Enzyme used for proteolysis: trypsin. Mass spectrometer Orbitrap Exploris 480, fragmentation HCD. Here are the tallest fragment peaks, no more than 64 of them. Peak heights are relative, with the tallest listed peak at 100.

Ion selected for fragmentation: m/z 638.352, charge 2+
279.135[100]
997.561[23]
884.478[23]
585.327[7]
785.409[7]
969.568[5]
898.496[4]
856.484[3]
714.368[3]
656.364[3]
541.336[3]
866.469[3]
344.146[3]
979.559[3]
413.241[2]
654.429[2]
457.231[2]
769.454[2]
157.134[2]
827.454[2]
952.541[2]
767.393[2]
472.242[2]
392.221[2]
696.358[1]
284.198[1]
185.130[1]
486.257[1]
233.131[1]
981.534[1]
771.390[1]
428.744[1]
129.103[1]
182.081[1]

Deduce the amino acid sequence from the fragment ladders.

Given a precursor m/z of 638.352 and a charge of 2+, the neutral mass equals 1274.689 Da.

y ladder, starting at 19.018 for water plus a proton, read from the C-terminus:
y1 182.081: +163.063 = Y
y2 279.135: +97.054 = P
y3 392.221: +113.086 = L/I
Remainder from the last y ion to MH+: 883.48 = an unread stretch

b ions in order from the N-terminus, measured from a proton (1.007):
b? 284.198: +283.191 = an unread stretch
b? 413.241: +129.043 = E
b? 541.336: +128.095 = K
b? 656.364: +115.028 = D
b? 785.409: +129.045 = E
b? 884.478: +99.069 = V
b? 997.561: +113.083 = L/I
The last b ion falls 260.13 short of MH+ minus water, which corresponds to a gap that may be L/I + M(+15.99), or P + Y (this step gives no order)

What the steps support is <gap 283.191>EKDEVLPY; they leave the rest open. Leu and Ile weigh the same, so both are written L.

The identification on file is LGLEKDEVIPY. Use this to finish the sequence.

Gap 283.191 -> LGL (283.190)
The whole peptide comes to 1274.676 Da, against 1274.689 measured.

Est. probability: 99%
Fragment ions:
279.135	y2
997.561	b9
884.478	b8
785.409	b7
969.568	a9
856.484	a8
656.364	b6
541.336	b5
866.469	b8-18
344.146	internal DEV
979.559	b9-18
413.241	b4
457.231	internal DEVI
767.393	b7-18
472.242	internal KDEV
392.221	y3
284.198	b3
486.257	internal LEKD
182.081	y1